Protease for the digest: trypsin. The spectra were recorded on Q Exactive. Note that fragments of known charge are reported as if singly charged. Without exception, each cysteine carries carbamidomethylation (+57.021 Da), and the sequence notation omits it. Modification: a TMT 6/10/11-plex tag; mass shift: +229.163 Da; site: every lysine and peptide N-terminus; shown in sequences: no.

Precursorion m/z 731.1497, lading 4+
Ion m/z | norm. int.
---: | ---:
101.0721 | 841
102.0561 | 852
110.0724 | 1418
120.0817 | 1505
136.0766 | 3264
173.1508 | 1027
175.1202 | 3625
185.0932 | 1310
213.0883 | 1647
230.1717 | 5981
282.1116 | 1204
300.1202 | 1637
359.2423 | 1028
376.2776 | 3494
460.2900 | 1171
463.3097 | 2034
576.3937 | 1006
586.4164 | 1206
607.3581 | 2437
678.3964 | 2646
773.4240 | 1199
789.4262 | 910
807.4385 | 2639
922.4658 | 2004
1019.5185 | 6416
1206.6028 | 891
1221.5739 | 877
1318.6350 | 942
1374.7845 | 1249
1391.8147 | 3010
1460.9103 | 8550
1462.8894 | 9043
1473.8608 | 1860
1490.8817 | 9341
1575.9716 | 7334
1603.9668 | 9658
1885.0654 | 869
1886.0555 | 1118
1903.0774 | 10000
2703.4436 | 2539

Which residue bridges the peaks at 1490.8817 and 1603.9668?
The peaks are 113.0851 apart, matching leucine or isoleucine (L/I) with residue mass 113.0841.

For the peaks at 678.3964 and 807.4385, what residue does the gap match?
The residue matching the gap of 129.0421 is glutamate (E), residue mass 129.0426.

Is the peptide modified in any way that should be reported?
No.

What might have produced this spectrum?
RPQAVSRPQAAVIPSDPDEAFTALR [99%]

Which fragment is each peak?
Imm-Q at 101.0721, Imm-E at 102.0561, Imm-F at 120.0817, y(1) at 175.1202, int PS at 185.0932, int DP at 213.0883, tag ion at 230.1717, int PSD-18 at 282.1116, int PSD at 300.1202, y(3) at 359.2423, y(4) at 460.2900, y(5) at 607.3581, y(6) at 678.3964, y(7)-18 at 789.4262, y(7) at 807.4385, y(8) at 922.4658, y(9) at 1019.5185, y(11) at 1221.5739, y(12) at 1318.6350, b(11)-17 at 1374.7845, b(11) at 1391.8147, a(12) at 1462.8894, b(12)-17 at 1473.8608, b(12) at 1490.8817, a(13) at 1575.9716, b(13) at 1603.9668, b(16)-18 at 1885.0654, b(16)-17 at 1886.0555, b(16) at 1903.0774

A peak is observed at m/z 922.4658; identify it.
Assignment for m/z 922.4658: y(8), i.e. the last 8 residues (DEAFTALR), charge 1+.

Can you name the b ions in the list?
b11, b12, b13 and b16.

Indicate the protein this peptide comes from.
Lytic transglycosylase domain-containing protein (H16_A0250, Q0KF19), residues 32 to 56.